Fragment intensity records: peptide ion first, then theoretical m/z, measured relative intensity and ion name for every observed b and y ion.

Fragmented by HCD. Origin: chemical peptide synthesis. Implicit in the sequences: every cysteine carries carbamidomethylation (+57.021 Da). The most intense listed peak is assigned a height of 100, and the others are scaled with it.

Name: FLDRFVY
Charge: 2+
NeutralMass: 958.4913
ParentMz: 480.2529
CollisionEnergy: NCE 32
masses: [261.160,376.187,584.319,699.346,812.430]
heights: [8,6,35,100,21]
annotation: ["b2","b3","y4","y5","y6"]

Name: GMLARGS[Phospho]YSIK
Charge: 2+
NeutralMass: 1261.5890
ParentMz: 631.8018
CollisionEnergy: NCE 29
masses: [147.113,189.069,260.197,347.229,510.292,529.292,537.771,586.313,1003.407,1116.491]
heights: [100,12,41,26,21,10,7,11,11,9]
annotation: ["y1","b2","y2","y3","y4","b5","y9++","b6","b9","b10"]

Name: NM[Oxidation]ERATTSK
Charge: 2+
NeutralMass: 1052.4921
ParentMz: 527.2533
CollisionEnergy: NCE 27
masses: [147.113,234.145,262.086,335.193,391.128,410.685,470.232,507.277,547.229,618.266,663.378,719.314,792.421,820.362,907.394]
heights: [96,81,27,36,8,16,34,17,15,13,22,46,42,75,100]
annotation: ["y1","y2","b2","y3","b3","b7++","y8++","y5","b4","b5","y6","b6","y7","b7","b8"]

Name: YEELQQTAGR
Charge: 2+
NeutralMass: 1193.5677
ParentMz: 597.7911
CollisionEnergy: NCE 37
masses: [175.119,232.140,293.113,303.178,404.225,422.156,516.259,532.284,535.240,660.342,773.426,902.469,1031.512]
heights: [14,18,100,22,41,37,3,53,3,78,62,89,23]
annotation: ["y1","y2","b2","y3","y4","b3","y9++","y5","b4","y6","y7","y8","y9"]

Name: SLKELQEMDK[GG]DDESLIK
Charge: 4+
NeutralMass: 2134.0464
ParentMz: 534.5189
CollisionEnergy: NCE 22
masses: [147.113,201.123,260.197,350.205,352.695,373.281,414.727,436.543,458.261,460.313,479.557,516.240,522.243,531.277,571.345,588.791,645.651,654.311,683.345,699.404,704.383,718.832,773.856,782.862,819.409,828.446,938.436]
heights: [15,29,10,32,3,6,17,3,11,23,4,6,5,27,30,46,100,59,15,16,14,73,5,5,12,22,5]
annotation: ["y1","b2","y2","b6++","y6++","y3","b7++","y10+++","b4","y4","y11+++","b12+++","y12+++","y8++","b5","y9++","y15+++","y10++","y16+++","b6","y6","y11++","b12++","y12++","y7","b7","b15++"]

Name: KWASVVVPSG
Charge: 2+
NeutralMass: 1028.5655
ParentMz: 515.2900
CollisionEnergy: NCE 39
masses: [163.071,260.124,315.182,359.193,386.219,473.251,572.319,671.388,770.456]
heights: [8,100,2,3,3,2,13,17,7]
annotation: ["y2","y3","b2","y4","b3","b4","b5","b6","b7"]

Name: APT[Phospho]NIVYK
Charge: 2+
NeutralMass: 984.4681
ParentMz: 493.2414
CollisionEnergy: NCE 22
masses: [147.113,169.097,310.176,350.111,409.245,457.723,464.154,522.329,577.238,636.372,676.307,817.386,839.370,914.438]
heights: [10,9,19,5,11,100,2,3,6,7,11,8,4,3]
annotation: ["y1","b2","y2","b3","y3","y7++","b4","y4","b5","y5","b6","y6","b7","y7"]

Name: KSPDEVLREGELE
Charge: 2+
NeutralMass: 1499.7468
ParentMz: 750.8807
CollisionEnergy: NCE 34
masses: [148.060,216.134,261.145,428.214,556.291,620.812,643.317,656.325,677.354,686.833,732.352,845.436,944.505,1054.553,1073.547,1188.574,1240.617,1285.627,1372.659]
heights: [56,56,41,9,6,12,44,3,9,6,31,53,37,3,56,41,6,100,31]
annotation: ["y1","b2","y2","b4","b10++","b11++","y11++","b6","b12++","y12++","y6","y7","y8","b9","y9","y10","b11","y11","y12"]

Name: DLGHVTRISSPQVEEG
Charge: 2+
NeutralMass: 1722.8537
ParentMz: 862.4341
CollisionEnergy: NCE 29
masses: [205.082,229.118,334.124,423.199,522.267,533.786,623.315,646.341,658.304,695.875,719.868,745.336,760.397,779.416,804.921,824.918,892.500,979.532,1066.564,1202.601,1291.675,1301.670,1390.744]
heights: [7,7,8,20,12,10,4,100,27,47,7,8,62,7,5,27,12,14,43,12,15,5,6]
annotation: ["y2","b2","y3","b4","b5","b10++","b6","b12++","y6","b13++","y13++","y7","b14++","b7","y15++","b15++","b8","b9","b10","y11","b12","y12","b13"]

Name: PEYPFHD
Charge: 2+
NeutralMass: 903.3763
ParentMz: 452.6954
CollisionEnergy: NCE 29
masses: [227.103,271.104,386.177,390.166,515.225,634.287,678.288,807.331]
heights: [75,100,7,14,64,12,65,14]
annotation: ["b2","y2","b6++","b3","y4","b5","y5","y6"]

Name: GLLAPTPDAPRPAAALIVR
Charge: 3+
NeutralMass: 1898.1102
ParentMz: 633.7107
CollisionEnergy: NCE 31
masses: [171.113,175.119,284.197,355.234,532.340,567.859,625.372,673.899,724.423,772.949,808.468,810.520,865.010]
heights: [10,3,25,5,2,15,1,21,5,100,21,1,6]
annotation: ["b2","y1","b3","b4","y10++","y11++","y12++","y13++","y14++","y15++","y16++","y8","y17++"]